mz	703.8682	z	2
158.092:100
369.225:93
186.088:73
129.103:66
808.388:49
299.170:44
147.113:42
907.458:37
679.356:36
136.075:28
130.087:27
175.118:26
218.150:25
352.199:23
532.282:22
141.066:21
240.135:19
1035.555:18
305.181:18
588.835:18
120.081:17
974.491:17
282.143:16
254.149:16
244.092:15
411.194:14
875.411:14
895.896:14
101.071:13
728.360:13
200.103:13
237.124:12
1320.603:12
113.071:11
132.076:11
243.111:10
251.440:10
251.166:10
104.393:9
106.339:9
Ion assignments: y1 +K at 147.113 | y2 +A at 218.150 | y3 +S at 305.181 | y10(2+) at 588.835 | b6 at 728.360 | b7 +F at 875.411 | b8 +V at 974.491 | y1-H2O at 129.103 | y1-NH3 at 130.087 | imm(Q) at 101.071 | imm(F) at 120.081
Suggested sequence: DDDRLIFVQSAK
Probability: 99%
Modified residues: none | Theoretical neutral mass: 1405.7201 Da | Backbone bonds with an ion: 7 of 11 | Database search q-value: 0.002 | Protein match: DNA topoisomerase 4 subunit A (parC, P72525) | Protein positions: 532-543 | Protein's organism: Streptococcus pneumoniae | Measured neutral mass: 1405.722 Da | Residues the ladder does not order: D3-I6
Likely co-fragmented peptide: NAIANQDTEDKVEFYPPR/3 at m/z 703.01, with y1 at 175.118 | b2 at 186.088 | b3 at 299.170 | y3 at 369.225 | y4 at 532.282 | y5 at 679.356 | y8 at 1035.555

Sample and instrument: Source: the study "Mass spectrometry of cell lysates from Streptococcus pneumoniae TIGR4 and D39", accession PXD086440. Species listed for the study: Streptococcus pneumoniae TIGR4 and Streptococcus pneumoniae D39. Sample conditions: strain: D39; genotype: wild type; material: cell lysate; extract: size-exclusion fractions 4-5, >10 kDa, SDS-PAGE band. Proteins were proteolysed with trypsin. Which instrument? Q Exactive HF.